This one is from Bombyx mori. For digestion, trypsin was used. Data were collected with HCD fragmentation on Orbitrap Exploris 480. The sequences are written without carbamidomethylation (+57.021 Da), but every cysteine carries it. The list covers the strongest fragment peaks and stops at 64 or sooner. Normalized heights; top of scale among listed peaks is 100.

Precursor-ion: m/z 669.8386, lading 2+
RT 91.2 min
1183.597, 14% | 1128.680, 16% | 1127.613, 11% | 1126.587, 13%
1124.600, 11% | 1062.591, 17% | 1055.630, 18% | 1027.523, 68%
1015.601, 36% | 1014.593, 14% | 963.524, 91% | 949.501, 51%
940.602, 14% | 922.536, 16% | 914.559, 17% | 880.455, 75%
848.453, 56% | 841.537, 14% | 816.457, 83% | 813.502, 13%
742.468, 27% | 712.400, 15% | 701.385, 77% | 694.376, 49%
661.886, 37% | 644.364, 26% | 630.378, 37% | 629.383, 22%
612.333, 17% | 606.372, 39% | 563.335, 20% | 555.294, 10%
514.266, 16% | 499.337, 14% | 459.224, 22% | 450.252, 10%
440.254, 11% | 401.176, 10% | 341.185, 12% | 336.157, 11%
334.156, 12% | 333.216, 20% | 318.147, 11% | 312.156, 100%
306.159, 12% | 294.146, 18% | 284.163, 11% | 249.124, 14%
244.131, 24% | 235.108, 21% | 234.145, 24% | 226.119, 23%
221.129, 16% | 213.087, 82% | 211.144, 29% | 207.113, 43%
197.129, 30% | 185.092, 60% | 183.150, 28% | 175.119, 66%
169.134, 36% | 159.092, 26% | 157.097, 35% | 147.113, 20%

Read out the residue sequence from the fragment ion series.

Precursor m/z 669.8386 at 2+ works out to 1337.663 Da neutral mass.

Series: y; read from: C-terminus; start: water plus a proton (19.018):
y1 175.119: +156.101 = R
y3 450.252: +275.133 = perhaps F + Q, or K + M(+15.99) (order unknown)
y4 563.335: +113.083 = L/I
y5 694.376: +131.041 = M
y6 880.455: +186.079 = W
y7 1027.523: +147.068 = F
y8 1126.587: +99.064 = V
Step from the final y ion to the whole peptide (MH+): 212.08 = perhaps D + P (order unknown)

The b ions, taken from the N-terminus, build up from a proton (1.007):
b2 213.087: +212.080 = perhaps D + P (order unknown)
b3 312.156: +99.069 = V
b4 459.224: +147.068 = F

What the steps support is [212.080]VFWML[275.133]R; they leave the rest open. I and L are not distinguished.

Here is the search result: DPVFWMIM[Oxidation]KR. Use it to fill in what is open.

The gap of 212.080 is DP, calculated 212.080.
The gap of 275.133 is M[Oxidation]K, calculated 275.130.
Total: 1337.662 Da calculated, 1337.663 Da from the precursor.

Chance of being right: 0.99
Ion assignments: 159.092: W immonium; 175.119: y1; 185.092: a2; 213.087: b2; 284.163: a3; 294.146: b3-H2O; 312.156: b3; 450.252: y3; 459.224: b4; 499.337: y4-CH4SO; 514.266: y7²⁺; 563.335: y4; 612.333: y9²⁺; 630.378: y5-CH4SO; 694.376: y5; 816.457: y6-CH4SO; 880.455: y6; 963.524: y7-CH4SO; 1027.523: y7; 1062.591: y8-CH4SO; 1126.587: y8